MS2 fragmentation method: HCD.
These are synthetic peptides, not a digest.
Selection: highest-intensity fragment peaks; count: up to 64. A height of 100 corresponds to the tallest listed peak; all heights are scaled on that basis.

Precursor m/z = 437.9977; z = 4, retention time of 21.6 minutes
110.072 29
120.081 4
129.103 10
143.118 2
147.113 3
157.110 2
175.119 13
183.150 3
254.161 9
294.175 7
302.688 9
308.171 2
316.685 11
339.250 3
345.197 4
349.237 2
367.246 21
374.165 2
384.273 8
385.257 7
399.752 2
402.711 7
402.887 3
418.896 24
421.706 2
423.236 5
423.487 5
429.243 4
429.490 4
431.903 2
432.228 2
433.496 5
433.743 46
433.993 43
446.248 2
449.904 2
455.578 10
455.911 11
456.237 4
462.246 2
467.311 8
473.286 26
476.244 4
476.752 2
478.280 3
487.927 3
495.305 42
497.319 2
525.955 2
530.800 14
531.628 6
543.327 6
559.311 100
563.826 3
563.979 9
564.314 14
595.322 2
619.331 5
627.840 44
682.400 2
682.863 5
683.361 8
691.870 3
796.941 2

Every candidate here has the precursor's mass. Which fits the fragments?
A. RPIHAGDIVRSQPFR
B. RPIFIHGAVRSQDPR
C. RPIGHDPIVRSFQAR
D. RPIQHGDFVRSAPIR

It is D, RPIQHGDFVRSAPIR. The matched b and y ions number 8 for A, 6 for B, 6 for C and 24 for D.

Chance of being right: 99%
Fragment matches: imm. H = 110.072 | imm. F = 120.081 | y1-H2O = 157.110 | y1 = 175.119 | b2 = 254.161 | b5-NH3 2+ = 308.171 | b5 2+ = 316.685 | a3 = 339.250 | b6 2+ = 345.197 | b3-H2O = 349.237 | b3 = 367.246 | y3 = 385.257 | y7 2+ = 399.752 | b7 2+ = 402.711 | b10 3+ = 402.887 | y11 3+ = 418.896 | b11 3+ = 431.903 | precursor-H2O 4+ = 433.496 | precursor-NH3 4+ = 433.743 | precursor-NH3 4+ isotope = 433.993 | b12 3+ = 455.578 | b12 3+ isotope = 455.911 | a4 = 467.311 | y8 2+ = 473.286 | b8 2+ = 476.244 | b4-NH3 = 478.280 | b13 3+ = 487.927 | b4 = 495.305 | y9 2+ = 530.800 | y14 3+ = 531.628 | y5 = 543.327 | y10 2+ = 559.311 | b10-NH3 2+ = 595.322 | y11-NH3 2+ = 619.331 | y11 2+ = 627.840 | y6-NH3 = 682.400 | b12 2+ = 682.863 | y12-NH3 2+ = 683.361 | y12 2+ = 691.870 | y14 2+ = 796.941